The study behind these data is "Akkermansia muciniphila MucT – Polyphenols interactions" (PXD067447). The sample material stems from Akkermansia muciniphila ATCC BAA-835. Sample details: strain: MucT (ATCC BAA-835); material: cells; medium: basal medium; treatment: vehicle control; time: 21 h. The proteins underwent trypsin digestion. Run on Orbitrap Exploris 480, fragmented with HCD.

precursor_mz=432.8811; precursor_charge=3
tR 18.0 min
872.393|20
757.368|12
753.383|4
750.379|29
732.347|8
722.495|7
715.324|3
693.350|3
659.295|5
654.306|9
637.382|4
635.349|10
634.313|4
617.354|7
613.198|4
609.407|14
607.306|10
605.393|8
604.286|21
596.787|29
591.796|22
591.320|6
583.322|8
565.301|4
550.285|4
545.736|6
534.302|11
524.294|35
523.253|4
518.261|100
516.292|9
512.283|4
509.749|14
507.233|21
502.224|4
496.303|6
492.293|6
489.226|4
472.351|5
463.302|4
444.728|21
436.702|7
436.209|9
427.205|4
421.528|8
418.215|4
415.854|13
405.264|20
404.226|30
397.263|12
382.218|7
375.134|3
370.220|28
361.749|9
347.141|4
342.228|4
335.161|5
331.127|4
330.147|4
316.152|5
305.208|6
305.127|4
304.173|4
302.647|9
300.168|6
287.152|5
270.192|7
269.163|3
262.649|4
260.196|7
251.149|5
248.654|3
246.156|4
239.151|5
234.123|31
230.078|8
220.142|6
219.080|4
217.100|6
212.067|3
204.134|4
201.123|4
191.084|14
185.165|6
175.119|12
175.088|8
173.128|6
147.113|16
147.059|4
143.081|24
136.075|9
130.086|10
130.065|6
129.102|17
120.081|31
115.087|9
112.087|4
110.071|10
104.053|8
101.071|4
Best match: NFFRQPCGTAR
Probability correct: 99%
Other candidates: none in contention
Mods: none
Chemical formula: C56H85N19O15S
Calculated monoisotopic mass: 1295.6193 Da
Precursor error: +1.7 ppm
Intensity explained: 36%
Precursor neutral mass: 1295.621 Da
Order not shown by the fragments: G8-T9
Fragment assignments: imm(Q) 101.071 | imm(R-NH3) 112.087 | imm(F) 120.081 | y1 175.119 | a2 234.123 | y2 246.156 | y6++ 302.647 | int(RQP) 382.218 | y4 404.226 | prec-NH3+++ 427.205 | y8-NH3++ 436.209 | y8++ 444.728 | y5-H2O 489.226 | y5 507.233 | y9-NH3++ 509.749 | y9++ 518.261 | y10++ 591.796 | y6 604.286 | b5 693.350 | y7-NH3 715.324 | y7 732.347